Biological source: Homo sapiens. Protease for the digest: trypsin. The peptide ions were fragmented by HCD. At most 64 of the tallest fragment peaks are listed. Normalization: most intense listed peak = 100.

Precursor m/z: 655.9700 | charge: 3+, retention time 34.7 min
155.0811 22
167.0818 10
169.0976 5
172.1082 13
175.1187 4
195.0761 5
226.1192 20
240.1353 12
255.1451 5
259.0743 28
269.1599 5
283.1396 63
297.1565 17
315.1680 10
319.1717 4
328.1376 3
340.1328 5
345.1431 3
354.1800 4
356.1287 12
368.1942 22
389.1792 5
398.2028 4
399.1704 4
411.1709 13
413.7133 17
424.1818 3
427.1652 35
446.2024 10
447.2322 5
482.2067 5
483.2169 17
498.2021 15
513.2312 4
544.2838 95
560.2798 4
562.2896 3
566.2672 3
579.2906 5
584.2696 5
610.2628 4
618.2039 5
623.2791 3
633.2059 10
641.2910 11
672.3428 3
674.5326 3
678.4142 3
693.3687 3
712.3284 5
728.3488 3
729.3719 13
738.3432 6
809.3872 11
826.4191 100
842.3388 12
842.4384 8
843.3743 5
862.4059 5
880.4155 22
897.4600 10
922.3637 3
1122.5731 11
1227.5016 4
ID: Q(+0.98)MPAAQDTPGAAPGQPGAGSR
Confidence: medium, 70%
Alternative assignments: QMPAAQDTPGAAPGQPGAGSR picked at isotope +1 [very low, 10%]; QMPAAQ(+0.98)DTPGAAPGQPGAGSR [very low, 5%]
Protein's organism: Homo sapiens; Neutral mass: 1964.888 Da
Peak labels for the first candidate: int. PG at 155.0811 | int. PA at 169.0976 | y1 at 175.1187 | int. QP at 226.1192 | int. PAA at 240.1353 | int. PGQ at 283.1396 | int. PGAA at 297.1565 | y3 at 319.1717 | b3-18 at 340.1328 | int. QDT at 345.1431 | int. APGQ at 354.1800 | int. PAAQ at 368.1942 | b4-18 at 411.1709 | y9^2+ at 413.7133 | y5 at 447.2322 | b5-18 at 482.2067 | y6 at 544.2838 | int. PAAQDT at 584.2696 | b6-18 at 610.2628 | y7 at 672.3428 | y8-17 at 712.3284 | y8 at 729.3719 | y9-17 at 809.3872 | y9 at 826.4191 | y10-17 at 880.4155 | y10 at 897.4600 | y13 at 1122.5731